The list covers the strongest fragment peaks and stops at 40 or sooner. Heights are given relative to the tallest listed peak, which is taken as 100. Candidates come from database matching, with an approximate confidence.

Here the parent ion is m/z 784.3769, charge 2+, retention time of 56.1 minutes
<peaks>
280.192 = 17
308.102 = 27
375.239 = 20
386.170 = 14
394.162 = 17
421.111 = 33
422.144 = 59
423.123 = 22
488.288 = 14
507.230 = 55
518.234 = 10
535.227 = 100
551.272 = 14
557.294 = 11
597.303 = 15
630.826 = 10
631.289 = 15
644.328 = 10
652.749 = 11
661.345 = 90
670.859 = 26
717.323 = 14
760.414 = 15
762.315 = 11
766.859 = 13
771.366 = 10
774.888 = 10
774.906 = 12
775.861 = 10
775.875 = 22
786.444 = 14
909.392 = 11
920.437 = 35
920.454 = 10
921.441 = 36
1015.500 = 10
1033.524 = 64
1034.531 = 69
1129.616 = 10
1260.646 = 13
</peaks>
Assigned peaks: b2 = 308.102 | b3 = 422.144 | a4 = 507.230 | b4 = 535.227 | y12++ = 630.826 | b5-NH3 = 631.289 | y7 = 661.345 | y8 = 760.414 | precursor-NH3++ = 775.861 | y9 = 920.437 | y9 isotope = 921.441 | y10 = 1033.524 | y10 isotope = 1034.531 | y12 = 1260.646
Sequence: C(cam)FNILC(cam)VGETGIGK (90%)
PTMs: carbamidomethylation on C1 and carbamidomethylation on C6; Chemical formula: C67H110N18O21S2; Calculated monoisotopic mass: 1566.7534 Da; Precursor mass error: -9.0 ppm; Share of listed intensity explained: 61%; Cleavages seen: 6 of 13; Order taken from the database: C1-F2, G8-K14

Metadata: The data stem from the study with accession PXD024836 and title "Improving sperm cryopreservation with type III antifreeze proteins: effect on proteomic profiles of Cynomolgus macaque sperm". Sample details: organism: Macaca fascicularis; material: sperm. The proteins had been digested by trypsin. Instrument | timsTOF Pro.